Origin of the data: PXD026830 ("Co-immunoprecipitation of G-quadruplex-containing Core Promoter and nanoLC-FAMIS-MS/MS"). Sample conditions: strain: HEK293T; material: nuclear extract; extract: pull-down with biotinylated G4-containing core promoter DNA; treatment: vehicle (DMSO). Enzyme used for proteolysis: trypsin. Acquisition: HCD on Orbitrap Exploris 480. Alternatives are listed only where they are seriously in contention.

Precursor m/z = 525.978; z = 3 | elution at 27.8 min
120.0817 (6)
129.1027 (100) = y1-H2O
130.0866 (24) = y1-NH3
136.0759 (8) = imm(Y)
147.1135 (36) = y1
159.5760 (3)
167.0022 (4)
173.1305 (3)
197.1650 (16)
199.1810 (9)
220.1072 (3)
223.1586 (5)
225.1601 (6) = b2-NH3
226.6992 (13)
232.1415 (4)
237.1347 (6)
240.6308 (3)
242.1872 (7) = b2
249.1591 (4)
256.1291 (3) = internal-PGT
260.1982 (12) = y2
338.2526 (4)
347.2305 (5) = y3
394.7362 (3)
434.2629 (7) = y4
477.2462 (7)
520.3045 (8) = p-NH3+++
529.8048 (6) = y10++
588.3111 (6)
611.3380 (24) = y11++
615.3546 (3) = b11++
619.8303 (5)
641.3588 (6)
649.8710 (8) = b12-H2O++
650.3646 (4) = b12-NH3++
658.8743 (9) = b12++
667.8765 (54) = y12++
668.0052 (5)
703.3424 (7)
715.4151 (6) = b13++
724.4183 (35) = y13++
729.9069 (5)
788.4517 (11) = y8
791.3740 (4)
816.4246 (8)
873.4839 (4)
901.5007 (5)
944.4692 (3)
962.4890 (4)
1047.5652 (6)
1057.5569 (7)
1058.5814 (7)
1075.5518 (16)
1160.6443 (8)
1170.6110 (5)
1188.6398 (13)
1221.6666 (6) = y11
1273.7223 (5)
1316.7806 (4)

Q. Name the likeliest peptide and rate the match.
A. KLLYNRPGTVSSLK (prob. 0.99)

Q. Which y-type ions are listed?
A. y1, y2, y3, y4, y8, y10, y11, y12 and y13.